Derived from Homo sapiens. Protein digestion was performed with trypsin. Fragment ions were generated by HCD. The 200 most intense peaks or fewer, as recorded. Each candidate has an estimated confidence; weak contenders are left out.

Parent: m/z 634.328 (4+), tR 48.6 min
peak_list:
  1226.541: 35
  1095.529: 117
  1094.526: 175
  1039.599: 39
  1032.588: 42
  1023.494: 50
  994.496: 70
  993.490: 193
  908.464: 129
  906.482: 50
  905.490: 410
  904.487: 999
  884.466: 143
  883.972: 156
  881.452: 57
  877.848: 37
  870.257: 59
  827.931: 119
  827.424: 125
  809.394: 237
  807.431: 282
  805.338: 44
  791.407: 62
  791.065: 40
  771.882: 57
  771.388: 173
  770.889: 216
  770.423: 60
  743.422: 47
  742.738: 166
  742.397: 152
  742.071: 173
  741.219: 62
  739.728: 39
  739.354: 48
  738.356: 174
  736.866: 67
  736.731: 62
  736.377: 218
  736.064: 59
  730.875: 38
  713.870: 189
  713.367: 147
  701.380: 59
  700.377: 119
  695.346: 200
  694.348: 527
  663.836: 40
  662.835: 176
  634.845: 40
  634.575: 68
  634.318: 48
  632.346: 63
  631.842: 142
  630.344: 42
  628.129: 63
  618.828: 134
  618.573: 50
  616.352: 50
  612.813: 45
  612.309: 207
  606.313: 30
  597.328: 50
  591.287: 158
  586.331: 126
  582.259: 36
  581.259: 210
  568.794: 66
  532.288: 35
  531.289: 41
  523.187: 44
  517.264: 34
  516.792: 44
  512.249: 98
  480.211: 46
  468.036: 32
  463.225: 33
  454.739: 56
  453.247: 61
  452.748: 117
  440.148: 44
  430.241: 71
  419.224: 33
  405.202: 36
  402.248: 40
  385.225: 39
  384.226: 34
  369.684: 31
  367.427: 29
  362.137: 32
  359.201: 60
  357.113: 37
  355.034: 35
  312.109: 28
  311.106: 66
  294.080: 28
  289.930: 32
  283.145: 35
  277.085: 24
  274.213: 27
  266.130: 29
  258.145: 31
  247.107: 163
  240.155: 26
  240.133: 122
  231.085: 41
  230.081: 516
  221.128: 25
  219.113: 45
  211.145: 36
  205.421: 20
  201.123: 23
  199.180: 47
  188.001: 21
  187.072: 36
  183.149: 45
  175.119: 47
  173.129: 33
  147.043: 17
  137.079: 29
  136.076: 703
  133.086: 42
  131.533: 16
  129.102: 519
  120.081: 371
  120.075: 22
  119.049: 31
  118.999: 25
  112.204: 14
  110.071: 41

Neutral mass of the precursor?
A neutral mass of 2533.283 Da follows from (m/z − 1.00728) × 4.

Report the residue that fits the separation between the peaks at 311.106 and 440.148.
The spacing comes out at 129.042. That corresponds to glutamate (E), residue mass 129.043.

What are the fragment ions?
175.119 → y1 +R
402.248 → y3 +NL
531.289 → y4 +E
694.348 → y5 +Y
807.431 → y6 +L
904.487 → y7 +P
452.748 → y7++
1032.588 → y8 +K
516.792 → y8++
631.842 → y10++ +TE
713.367 → y11++ +Y
770.889 → y12++ +D
827.424 → y13++ +L
883.972 → y14++ +L
742.071 → y18+++
791.065 → y19+++ +M[+15.9949]
311.106 → b2 +YM[+15.9949]
440.148 → b3 +E
881.452 → b7
385.225 → y3-NH3
247.107 → b2-CH4SO
523.187 → b4-H2O
993.490 → b16-H2O++
173.129 → internal TV-CO
183.149 → internal PL-CO
201.123 → internal TV
211.145 → internal PL
240.133 → internal EK-H2O
258.145 → internal EK
277.085 → internal M[+15.9949]E
136.076 → immonium Y
137.079 → immonium Y M+1
312.109 → b2 M+1
453.247 → y7++ M+1
632.346 → y10++ M+1
695.346 → y5 M+1
713.870 → y11++ M+1
771.388 → y12++ M+1
791.407 → y19+++ M+1
827.931 → y13++ M+1
884.466 → y14++ M+1
905.490 → y7 M+1

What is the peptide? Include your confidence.
  YM[+15.9949]ETVKLLDYTEKPLYENLR	almost certain